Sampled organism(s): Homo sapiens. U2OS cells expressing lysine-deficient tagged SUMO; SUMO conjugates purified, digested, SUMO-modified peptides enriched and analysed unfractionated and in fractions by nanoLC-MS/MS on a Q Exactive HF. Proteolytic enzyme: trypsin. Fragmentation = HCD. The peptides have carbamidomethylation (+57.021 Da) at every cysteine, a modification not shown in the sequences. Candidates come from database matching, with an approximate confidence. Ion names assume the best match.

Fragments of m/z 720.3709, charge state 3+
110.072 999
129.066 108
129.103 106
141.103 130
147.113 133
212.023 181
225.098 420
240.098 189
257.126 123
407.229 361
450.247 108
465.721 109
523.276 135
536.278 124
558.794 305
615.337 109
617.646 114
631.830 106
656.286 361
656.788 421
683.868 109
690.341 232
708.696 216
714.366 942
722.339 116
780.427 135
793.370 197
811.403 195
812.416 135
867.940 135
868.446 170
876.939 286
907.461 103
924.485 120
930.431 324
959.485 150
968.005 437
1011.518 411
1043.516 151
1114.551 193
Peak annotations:
147.113  y(1) +K
407.229  y(3) +PY
536.278  y(4) +E
722.339  y(6) +GE
793.370  y(7) +A
930.431  y(8) +H
465.721  y(8)++
1043.516  y(9) +L
1114.551  y(10) +A
690.341  y(12)++ +HQ
811.403  y(14)++ +IE
867.940  y(15)++ +L
924.485  y(16)++ +L
968.005  y(17)++ +S
1011.518  y(18)++ +S
225.098  b(2) +HS
780.427  b(7)
523.276  b(9)++ +HQ
558.794  b(10)++ +A
615.337  b(11)++ +L
683.868  b(12)++ +H
812.416  b(15)++ +AGE
876.939  b(16)++ +E
129.103  y(1)-H2O
959.485  y(17)-NH3++
714.366  prec-H2O+++
129.066  internal AG
450.247  internal HQAL
110.072  Imm-H
868.446  y(15)++ M+1
Best candidate: HSSLLIEHQALHAGEEPYK (prob. 99%)
Elemental formula: C96H147N27O30
Calculated mass: 2158.0807 Da
Explained intensity: 79%
Cleavages seen: 14 of 18
Protein match: Zinc finger protein 473 (ZNF473, Q8WTR7)
Organism: Homo sapiens
Residues the ladder does not order: I6-E7, H8-Q9, G14-E15, P17-Y18